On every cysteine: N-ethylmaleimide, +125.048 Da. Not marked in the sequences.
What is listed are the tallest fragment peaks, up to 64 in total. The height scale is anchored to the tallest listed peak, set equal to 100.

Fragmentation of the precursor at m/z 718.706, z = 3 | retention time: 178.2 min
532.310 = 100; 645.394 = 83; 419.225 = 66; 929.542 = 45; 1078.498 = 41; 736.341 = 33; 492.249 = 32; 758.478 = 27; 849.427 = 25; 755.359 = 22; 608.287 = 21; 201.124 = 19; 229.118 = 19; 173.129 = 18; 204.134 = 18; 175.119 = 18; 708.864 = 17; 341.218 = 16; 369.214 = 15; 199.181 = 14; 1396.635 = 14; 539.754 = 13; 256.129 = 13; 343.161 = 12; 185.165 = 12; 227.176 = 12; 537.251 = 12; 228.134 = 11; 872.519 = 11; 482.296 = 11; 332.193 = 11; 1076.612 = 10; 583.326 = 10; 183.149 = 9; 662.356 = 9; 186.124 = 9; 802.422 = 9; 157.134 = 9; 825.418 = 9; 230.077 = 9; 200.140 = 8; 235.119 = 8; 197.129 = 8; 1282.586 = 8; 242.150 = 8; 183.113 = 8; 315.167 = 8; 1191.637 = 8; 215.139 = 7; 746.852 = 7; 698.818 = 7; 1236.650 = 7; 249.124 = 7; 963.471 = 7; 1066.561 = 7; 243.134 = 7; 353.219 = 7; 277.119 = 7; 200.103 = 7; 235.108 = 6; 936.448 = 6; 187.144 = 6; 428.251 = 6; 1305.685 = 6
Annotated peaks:
y5	532.310
y6	645.394
y4	419.225
y9	929.542
b9	1078.498
b6	736.341
y7	758.478
b7	849.427
b13^2+	755.359
b5	608.287
IS internal	201.124
IS-CO internal	173.129
y2	204.134
NLI internal	341.218
LI-CO internal	199.181
b12	1396.635
b9^2+	539.754
LND internal	343.161
LI internal	227.176
b4	537.251
LN internal	228.134
y8	872.519
y3	332.193
y10	1076.612
y2-H2O	186.124
ND internal	230.077
LN-CO internal	200.140
b11	1282.586
QL internal	242.150
IS-H2O internal	183.113
y3-NH3	315.167
y11	1191.637
b13-NH3^2+	746.852
b12^2+	698.818
b8	963.471
AQ internal	200.103
YA internal	235.108
y8-NH3^2+	428.251
y12	1305.685
Candidate: KMNYAQLNDFGNLIISQGK
Est. probability: 99%
Share of listed intensity explained: 74%
Cleavages seen: 14 of 18
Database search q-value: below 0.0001
From protein: AGO2 (E5KZ94)
Organism: Drosophila melanogaster
Observed mass: 2153.096 Da

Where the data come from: Sample source (organism): Drosophila melanogaster. Proteins were proteolysed with trypsin. These are HCD spectra acquired on Q Exactive Plus.